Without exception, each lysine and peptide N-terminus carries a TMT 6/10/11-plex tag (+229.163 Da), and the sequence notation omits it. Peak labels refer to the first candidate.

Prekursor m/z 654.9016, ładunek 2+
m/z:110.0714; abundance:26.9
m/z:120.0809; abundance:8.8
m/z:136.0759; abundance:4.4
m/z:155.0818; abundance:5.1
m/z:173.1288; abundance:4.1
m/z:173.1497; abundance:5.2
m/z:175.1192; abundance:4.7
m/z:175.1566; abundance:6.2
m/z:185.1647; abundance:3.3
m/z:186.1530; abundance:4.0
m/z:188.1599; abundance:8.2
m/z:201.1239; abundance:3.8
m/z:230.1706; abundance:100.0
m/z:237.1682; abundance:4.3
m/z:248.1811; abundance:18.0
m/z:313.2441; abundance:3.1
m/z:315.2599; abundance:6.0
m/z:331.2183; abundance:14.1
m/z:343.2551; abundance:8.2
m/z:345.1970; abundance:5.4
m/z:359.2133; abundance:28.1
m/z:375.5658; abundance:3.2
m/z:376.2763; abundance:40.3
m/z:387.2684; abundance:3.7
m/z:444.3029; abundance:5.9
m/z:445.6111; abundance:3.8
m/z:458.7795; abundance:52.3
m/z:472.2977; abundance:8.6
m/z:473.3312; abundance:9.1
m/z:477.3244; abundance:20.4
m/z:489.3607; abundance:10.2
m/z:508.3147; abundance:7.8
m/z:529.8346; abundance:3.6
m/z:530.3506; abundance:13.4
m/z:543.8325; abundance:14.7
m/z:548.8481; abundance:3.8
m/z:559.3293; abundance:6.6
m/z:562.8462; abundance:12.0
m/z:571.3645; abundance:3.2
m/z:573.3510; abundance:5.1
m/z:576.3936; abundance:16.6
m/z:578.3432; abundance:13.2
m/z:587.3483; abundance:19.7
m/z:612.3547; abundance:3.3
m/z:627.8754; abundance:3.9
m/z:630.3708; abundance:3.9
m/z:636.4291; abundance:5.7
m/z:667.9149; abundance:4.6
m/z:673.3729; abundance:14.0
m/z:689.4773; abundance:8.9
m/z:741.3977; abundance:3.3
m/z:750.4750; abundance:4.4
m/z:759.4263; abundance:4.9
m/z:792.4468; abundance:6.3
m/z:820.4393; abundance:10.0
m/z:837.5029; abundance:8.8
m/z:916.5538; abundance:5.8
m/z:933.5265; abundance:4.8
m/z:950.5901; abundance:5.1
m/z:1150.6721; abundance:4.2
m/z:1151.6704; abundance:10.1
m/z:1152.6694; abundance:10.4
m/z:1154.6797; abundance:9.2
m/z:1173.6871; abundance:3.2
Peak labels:
230.1706	cleaved tag
376.2763	y1
359.2133	b1
331.2183	a1
673.3729	b4
489.3607	y2
820.4393	b5
837.5029	y5
120.0809	imm(F)
472.2977	b2
559.3293	b3
792.4468	a5
444.3029	a2
636.4291	y3
950.5901	y6
933.5265	b6
750.4750	y4
Assignment: EISNFLK
Confidence: 0.99
Error: +2.4 ppm
Share of listed intensity explained: 41%
Bonds covered: 6 of 6
Protein match: Oxysterol-binding protein-related protein 1 (OSBPL1A, Q9BXW6)
Location: 376-382
Species: Homo sapiens
Observed mass: 1307.789 Da
Order taken from the database: none
Another precursor seems to contribute: DKVDVASVIVTK, charge 3, m/z 654.42; its peaks: y2 477.3244, y3 576.3936, y4 689.4773, b4 916.5538, b7 1173.6871

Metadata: Taxon: Homo sapiens. Sample conditions: strain: HUDEP2; material: cells; mixed conditions: wild type and HBB knockout. Enzymatic digestion was performed using trypsin. Instrument and fragmentation method: LTQ Orbitrap, HCD.